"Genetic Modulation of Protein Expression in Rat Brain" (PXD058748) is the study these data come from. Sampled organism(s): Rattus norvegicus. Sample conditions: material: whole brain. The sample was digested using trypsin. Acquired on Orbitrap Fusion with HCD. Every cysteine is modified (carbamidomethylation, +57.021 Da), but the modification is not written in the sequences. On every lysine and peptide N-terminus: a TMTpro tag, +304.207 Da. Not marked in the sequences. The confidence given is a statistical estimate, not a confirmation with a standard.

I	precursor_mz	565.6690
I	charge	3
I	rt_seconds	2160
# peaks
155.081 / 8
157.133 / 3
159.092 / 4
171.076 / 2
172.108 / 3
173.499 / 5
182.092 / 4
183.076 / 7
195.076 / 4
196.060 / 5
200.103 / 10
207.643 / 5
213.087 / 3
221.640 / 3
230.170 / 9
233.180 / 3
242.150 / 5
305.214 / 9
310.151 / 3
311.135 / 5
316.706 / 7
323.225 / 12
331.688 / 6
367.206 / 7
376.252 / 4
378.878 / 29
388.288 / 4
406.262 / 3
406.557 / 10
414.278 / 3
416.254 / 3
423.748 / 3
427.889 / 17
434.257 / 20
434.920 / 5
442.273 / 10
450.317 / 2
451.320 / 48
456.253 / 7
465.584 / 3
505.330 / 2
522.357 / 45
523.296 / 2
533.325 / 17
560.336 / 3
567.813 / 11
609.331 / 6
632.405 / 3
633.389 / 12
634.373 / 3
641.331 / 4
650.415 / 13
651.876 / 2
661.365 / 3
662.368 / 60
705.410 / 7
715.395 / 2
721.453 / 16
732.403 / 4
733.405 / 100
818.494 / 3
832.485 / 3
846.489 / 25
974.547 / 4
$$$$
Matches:
#1 EVEAIQAQAK | 99%
Modifications: only the fixed ones
Theoretical neutral mass: 1693.9860 Da
Intensity explained: 63%
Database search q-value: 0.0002
From protein: Spectrin beta chain, non-erythrocytic 2 (Sptbn2, Q9QWN8)
Protein positions: 1438-1447
Fragment matches: 733.41: b4, 662.37: b3, 451.32: y1, 522.36: y2, 846.49: b5, 434.26: b1, 533.33: b2, 721.45: y4, 650.42: y3, 633.39: y3-NH3, 200.10: int. QA, 305.21: intact tag, 705.41: a4, 242.15: int. IQ, 974.55: b6, 172.11: int. QA-CO, 832.49: y5-NH3, 818.49: a5, 634.37: a3, 632.41: y3-H2O, 406.26: a1, 715.40: b4-H2O, 505.33: a2